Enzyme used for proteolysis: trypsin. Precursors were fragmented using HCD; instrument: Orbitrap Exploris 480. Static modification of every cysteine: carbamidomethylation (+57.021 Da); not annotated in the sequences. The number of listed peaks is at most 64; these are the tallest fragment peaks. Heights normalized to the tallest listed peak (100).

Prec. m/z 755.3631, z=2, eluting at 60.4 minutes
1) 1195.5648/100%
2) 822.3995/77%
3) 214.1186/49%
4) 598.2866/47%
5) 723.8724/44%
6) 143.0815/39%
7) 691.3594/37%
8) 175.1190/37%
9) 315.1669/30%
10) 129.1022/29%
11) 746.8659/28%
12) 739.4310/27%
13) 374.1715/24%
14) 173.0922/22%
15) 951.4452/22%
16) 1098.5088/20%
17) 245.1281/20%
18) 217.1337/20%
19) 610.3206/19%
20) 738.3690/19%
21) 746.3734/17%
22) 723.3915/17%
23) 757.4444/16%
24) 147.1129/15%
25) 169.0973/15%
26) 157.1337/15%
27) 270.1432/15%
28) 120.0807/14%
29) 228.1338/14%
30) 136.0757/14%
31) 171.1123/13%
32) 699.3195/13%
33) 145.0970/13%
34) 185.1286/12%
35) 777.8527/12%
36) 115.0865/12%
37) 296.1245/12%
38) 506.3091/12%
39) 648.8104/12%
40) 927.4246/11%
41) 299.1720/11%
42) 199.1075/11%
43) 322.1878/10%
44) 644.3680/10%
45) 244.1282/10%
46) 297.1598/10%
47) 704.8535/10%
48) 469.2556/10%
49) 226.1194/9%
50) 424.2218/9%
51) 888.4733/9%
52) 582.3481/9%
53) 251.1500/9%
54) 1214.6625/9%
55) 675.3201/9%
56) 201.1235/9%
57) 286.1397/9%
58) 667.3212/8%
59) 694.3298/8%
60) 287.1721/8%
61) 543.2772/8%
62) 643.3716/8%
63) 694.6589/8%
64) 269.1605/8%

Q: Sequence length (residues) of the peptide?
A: Its length is 14 residues.

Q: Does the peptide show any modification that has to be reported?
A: No reportable modification.

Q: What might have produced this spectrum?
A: AAATPFEPDSVNYK (99%)

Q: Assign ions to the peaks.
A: a2 115.0865; Imm-F 120.0807; y1-H2O 129.1022; Imm-Y 136.0757; b2 143.0815; int. AT-CO 145.0970; y1 147.1129; int. TP-CO 171.1123; int. AT 173.0922; int. TP 199.1075; b3 214.1186; int. PF-CO 217.1337; int. AAT-H2O 226.1194; int. AAT 244.1282; int. PF 245.1281; int. ATP 270.1432; a4 287.1721; b4-H2O 297.1598; b4 315.1669; int. PFE 374.1715; y3 424.2218; y10²⁺ 598.2866; y5 610.3206; y11²⁺ 648.8104; y12-H2O²⁺ 675.3201; y7 822.3995; y8 951.4452; y9 1098.5088; y10 1195.5648

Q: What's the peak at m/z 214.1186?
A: Peak m/z 214.1186 -> b3: the first 3 residues (AAA), charge 1+.

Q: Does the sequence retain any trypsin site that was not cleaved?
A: None were missed.

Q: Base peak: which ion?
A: m/z 1195.5648: y10, the last 10 residues (PFEPDSVNYK), charge 1+.